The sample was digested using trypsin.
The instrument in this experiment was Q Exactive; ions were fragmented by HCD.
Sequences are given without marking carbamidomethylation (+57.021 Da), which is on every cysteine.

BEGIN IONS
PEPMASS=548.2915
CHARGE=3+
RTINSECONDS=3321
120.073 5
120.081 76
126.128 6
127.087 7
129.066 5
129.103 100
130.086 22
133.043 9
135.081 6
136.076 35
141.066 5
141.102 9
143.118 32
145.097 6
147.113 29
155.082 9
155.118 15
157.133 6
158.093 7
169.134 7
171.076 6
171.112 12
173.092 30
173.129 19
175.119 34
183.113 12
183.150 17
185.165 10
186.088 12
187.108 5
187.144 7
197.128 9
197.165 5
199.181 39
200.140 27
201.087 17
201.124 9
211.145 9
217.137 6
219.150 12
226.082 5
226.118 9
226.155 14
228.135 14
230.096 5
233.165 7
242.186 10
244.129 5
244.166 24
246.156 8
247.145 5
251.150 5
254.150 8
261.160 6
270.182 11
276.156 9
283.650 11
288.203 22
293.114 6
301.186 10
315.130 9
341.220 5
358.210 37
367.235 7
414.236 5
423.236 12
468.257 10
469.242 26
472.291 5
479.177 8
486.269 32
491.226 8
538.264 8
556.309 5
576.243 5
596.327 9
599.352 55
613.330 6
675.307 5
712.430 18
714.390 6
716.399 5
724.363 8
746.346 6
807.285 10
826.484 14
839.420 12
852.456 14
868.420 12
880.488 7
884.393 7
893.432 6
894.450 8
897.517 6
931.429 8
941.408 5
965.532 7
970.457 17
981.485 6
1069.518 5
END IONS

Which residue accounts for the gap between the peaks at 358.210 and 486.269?
Measured gap 128.059 versus residue mass 128.059: a match to glutamine (Q).

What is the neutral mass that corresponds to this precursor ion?
1641.853 Da, i.e. (m/z − 1.00728) × 3.

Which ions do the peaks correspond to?
y1 at 147.11 | y2 at 244.17 | y3 at 301.19 | y4 at 358.21 | y5 at 486.27 | y6 at 599.35 | y7 at 712.43 | y8 at 826.48 | y9 at 897.52 | b2 at 171.11 | b4 at 414.24 | b6 at 675.31 | b7 at 746.35 | b9 at 931.43 | y1-H2O at 129.10 | y1-NH3 at 130.09 | y2-H2O at 226.16 | y5-NH3 at 469.24 | y9-NH3 at 880.49 | b3-H2O²⁺ at 141.10 | a2 at 143.12 | int TAA-H2O at 226.12 | int TAA at 244.13 | int NLL at 341.22 | imm(C(cam)) at 133.04

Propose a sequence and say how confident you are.
GIKDCTAANLLQGGPK, probability 99%
Apparently also in the isolation window: AENIFVMNENHAVR [z=3] - y1 at 175.12 | b2 at 201.09 | b3 at 315.13 | y5 at 596.33 | y8 at 970.46 | y9 at 1069.52